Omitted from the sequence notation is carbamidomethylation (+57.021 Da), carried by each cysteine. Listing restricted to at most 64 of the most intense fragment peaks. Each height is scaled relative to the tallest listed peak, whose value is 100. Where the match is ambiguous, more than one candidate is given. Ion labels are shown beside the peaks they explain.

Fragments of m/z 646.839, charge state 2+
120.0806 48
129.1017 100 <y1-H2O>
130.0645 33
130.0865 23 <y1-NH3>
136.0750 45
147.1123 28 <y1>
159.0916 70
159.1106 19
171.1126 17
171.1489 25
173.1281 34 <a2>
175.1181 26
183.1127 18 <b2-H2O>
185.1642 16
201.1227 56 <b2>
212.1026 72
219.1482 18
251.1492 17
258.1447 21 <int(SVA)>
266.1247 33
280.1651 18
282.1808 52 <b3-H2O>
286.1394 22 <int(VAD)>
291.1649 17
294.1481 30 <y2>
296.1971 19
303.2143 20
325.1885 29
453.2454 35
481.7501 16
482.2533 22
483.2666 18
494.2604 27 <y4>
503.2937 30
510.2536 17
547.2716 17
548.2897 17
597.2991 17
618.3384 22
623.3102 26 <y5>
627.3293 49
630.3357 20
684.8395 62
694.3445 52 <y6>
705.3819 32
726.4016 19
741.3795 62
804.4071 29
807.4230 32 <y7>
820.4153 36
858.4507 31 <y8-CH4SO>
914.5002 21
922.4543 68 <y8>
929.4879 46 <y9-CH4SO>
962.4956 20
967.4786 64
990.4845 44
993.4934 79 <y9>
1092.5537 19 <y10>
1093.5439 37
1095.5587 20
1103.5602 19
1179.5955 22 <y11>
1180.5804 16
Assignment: LSVADLAESIM(ox)K
Conf.: 99%
Modifications: oxidation on M11
Formula: C55H97N13O20S
Monoisotopic mass: 1291.6694 Da
Intensity explained: 38%
Bond coverage: 10 of 11
Taxon: Mus musculus
Measured neutral mass: 1291.663 Da

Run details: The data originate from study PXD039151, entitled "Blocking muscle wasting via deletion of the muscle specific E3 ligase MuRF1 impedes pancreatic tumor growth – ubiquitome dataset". Sample species: Mus musculus. Sample details: material: tibialis anterior muscle (pooled); extract: diGly (K-ε-GG) ubiquitin remnant peptide enrichment. Enzyme used for proteolysis: trypsin. Precursors were fragmented using HCD; instrument: Orbitrap Fusion Lumos.